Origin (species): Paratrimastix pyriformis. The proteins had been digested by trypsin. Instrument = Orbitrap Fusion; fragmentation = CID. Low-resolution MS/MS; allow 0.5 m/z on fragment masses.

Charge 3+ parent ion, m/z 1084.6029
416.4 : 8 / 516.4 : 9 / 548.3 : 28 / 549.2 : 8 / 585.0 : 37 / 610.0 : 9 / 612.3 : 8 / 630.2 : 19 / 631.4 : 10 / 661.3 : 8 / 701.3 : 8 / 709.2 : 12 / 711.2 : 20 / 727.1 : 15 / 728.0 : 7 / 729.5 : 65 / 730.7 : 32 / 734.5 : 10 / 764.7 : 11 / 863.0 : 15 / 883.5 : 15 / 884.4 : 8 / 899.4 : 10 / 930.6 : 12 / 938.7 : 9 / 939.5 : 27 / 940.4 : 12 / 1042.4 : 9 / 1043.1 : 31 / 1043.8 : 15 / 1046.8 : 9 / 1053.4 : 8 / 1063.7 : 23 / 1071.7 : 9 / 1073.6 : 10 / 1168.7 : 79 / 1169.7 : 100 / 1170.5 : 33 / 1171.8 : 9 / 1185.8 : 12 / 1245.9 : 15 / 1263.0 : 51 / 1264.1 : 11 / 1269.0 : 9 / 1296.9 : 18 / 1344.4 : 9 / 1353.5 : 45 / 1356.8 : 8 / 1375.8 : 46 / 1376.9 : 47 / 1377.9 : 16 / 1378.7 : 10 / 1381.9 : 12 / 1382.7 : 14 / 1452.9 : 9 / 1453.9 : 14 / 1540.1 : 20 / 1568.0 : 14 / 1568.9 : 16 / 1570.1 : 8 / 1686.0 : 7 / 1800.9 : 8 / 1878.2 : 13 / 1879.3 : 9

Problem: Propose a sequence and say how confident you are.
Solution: (tmt)-VSLTVPGYDTLPLVDANVPATHTLPLYR 99%

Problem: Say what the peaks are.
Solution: {"548.3": "y4", "661.3": "y5", "899.4": "y7", "1071.7": "y9", "1168.7": "y10", "585.0": "y10++", "1381.9": "y12", "1452.9": "y13", "727.1": "y13++", "939.5": "y17++", "416.4": "b2", "729.5": "b5", "883.5": "b7", "1375.8": "b11", "1043.1": "b18++", "1245.9": "b22++", "1568.0": "y14 or b13-H2O", "549.2": "y4 isotope", "730.7": "b5 isotope", "884.4": "b7 isotope", "1376.9": "b11 isotope"}